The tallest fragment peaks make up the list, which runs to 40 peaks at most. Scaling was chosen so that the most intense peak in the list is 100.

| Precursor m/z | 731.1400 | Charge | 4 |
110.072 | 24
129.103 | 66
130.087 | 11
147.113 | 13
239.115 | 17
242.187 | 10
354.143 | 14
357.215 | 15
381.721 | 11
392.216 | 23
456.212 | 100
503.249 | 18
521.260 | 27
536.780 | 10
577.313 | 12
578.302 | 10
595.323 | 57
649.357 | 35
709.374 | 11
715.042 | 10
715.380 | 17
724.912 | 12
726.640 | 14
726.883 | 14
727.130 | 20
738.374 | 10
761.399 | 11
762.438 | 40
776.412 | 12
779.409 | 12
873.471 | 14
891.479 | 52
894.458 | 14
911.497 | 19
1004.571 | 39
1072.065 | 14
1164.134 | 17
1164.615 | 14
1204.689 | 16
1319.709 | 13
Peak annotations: 147.113 -> y1; 392.216 -> y4; 521.260 -> y5; 649.357 -> y6; 762.438 -> y7; 381.721 -> y7++; 891.479 -> y8; 1004.571 -> y9; 1204.689 -> y11; 1319.709 -> y12; 911.497 -> y17++; 1072.065 -> y20++; 715.042 -> y20+++; 776.412 -> y22+++; 242.187 -> b2; 357.215 -> b3; 595.323 -> b5; 779.409 -> b7; 129.103 -> y1-H2O; 130.087 -> y1-NH3; 503.249 -> y5-H2O; 873.471 -> y8-H2O; 577.313 -> b5-H2O; 578.302 -> b5-NH3; 761.399 -> b7-H2O; 726.640 -> precursor-H2O++++; 726.883 -> precursor-NH3++++; 239.115 -> internal TH; 354.143 -> internal DTH; 110.072 -> imm H; 715.380 -> y20+++ isotope; 727.130 -> precursor-NH3++++ isotope
ID: KIDTHPSPSHSSTVKDSLIELKESSAK (99%)
Theoretical neutral mass: 2920.5142 Da
Explained intensity: 78%
From protein: THO complex subunit 2 (THOC2, Q8NI27)
Observed mass: 2920.531 Da
Order not fixed by the main ion series: K1-I2, T4-H5, P6-S7, P8-H10, S11-K15, S17-L18, S24-A26

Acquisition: Origin (species): Homo sapiens. Protease used: trypsin. Frag. method: HCD.